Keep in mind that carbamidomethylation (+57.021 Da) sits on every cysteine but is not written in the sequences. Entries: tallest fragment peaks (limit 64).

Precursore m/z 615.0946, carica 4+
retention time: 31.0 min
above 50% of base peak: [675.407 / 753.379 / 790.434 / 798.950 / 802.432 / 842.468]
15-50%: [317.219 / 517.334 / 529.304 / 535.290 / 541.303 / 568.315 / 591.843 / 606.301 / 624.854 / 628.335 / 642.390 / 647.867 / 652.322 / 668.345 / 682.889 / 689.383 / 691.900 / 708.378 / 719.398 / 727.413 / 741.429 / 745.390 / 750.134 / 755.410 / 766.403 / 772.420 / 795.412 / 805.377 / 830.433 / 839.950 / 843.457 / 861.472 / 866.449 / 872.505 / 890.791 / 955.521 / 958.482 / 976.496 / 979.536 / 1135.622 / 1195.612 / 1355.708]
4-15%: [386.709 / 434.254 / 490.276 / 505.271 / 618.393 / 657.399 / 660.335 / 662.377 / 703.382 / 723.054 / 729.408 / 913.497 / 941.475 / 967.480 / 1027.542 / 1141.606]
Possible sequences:
1. LKTGEILSPKDISVDADGTSLAVK | 0.90
Modified residues: none | Neutral mass: 2456.349 Da | Order not fixed by the main ion series: L1-E5, L7-D11, I12-S13, S20-L21, A22-K24
Fragment assignments:
y3+	317.219
y5+	517.334
y6+	618.393
y7+	675.407
y8+	790.434
y9+	861.472
y10+	976.496
b5+	529.304
b6+	642.390
b11++	591.843
b13++	691.900
b14++	741.429
b15++	798.950
y7-H2O+	657.399
y8-H2O+	772.420
y8-H2O++	386.709
y9-H2O+	843.457
y10-H2O+	958.482
b13-H2O++	682.889
internal-PKDIS	541.303

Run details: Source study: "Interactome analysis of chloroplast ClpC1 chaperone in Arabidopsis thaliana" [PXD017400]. The sample analysed here came from Arabidopsis thaliana. Recorded for this sample: material: rosette leaf, StrepTactin affinity eluate. enzyme=trypsin. The mass spectrometer used for acquisition was Q Exactive.